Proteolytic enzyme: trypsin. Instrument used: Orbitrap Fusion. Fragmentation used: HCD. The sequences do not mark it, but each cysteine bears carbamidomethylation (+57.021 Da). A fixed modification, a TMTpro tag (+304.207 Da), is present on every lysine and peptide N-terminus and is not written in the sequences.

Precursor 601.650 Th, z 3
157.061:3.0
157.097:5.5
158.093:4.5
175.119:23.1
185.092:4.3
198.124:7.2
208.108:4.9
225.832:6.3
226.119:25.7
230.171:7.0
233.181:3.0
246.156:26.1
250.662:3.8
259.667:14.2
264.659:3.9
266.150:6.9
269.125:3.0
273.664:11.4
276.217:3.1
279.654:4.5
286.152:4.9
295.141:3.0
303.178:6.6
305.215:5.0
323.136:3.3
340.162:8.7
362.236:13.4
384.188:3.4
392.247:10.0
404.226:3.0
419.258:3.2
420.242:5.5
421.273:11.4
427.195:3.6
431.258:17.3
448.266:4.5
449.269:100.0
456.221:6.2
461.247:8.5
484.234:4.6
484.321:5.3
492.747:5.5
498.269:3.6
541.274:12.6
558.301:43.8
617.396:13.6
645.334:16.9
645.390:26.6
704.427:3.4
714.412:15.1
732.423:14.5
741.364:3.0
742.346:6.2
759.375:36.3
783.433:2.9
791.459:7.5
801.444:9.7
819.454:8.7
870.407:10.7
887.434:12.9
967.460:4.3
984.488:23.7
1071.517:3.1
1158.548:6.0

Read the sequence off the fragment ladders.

Precursor m/z = 601.650, charge = 3+, neutral mass = 1801.928 Da.

y ladder from the C-terminus, baseline water + proton = 19.018:
y1 175.119: +156.101 = R
y2 303.178: +128.059 = Q
y3 404.226: +101.048 = T
y4 461.247: +57.021 = G
y5 558.301: +97.054 = P
y6 645.334: +87.033 = S
y7 759.375: +114.041 = N
y8 887.434: +128.059 = Q
y9 984.488: +97.054 = P
y10 1071.517: +87.029 = S
y11 1158.548: +87.031 = S
End of the y ladder to MH+: 644.39 = a stretch of undetermined residues

From the N-terminus, the b series, with one proton (1.007) as its origin:
b1 362.236: +361.229 = G with the terminal +304.21
b2 449.269: +87.033 = S
b4 645.390: +196.121 = possibly P + V (order not shown)
b5 732.423: +87.033 = S
b6 819.454: +87.031 = S

These singly charged ions give only part of the sequence: GS[196.121]SSPQNSPGTQR.

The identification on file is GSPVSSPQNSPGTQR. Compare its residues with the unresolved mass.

PV weighs 196.121, for the gap of 196.121.
Its calculated mass is 1801.924 Da, and the precursor gives 1801.928.

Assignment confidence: 0.99
Marked peaks:
157.097 → internal SP-CO
158.093 → y1-NH3
175.119 → y1
185.092 → internal SP
198.124 → internal PQ-CO
226.119 → internal PQ
279.654 → y5++
286.152 → y2-NH3
303.178 → y2
305.215 → cleaved tag
340.162 → internal PQN
362.236 → b1
384.188 → internal PGTQ
404.226 → y3
421.273 → a2
427.195 → internal SPQN
431.258 → b2-H2O
449.269 → b2
461.247 → y4
484.234 → y9-NH3++
492.747 → y9++
541.274 → y5-NH3
558.301 → y5
617.396 → a4
645.334 → y6
645.390 → b4
704.427 → a5
714.412 → b5-H2O
732.423 → b5
741.364 → y7-H2O
742.346 → y7-NH3
759.375 → y7
791.459 → a6
801.444 → b6-H2O
819.454 → b6
870.407 → y8-NH3
887.434 → y8
967.460 → y9-NH3
984.488 → y9
1071.517 → y10
1158.548 → y11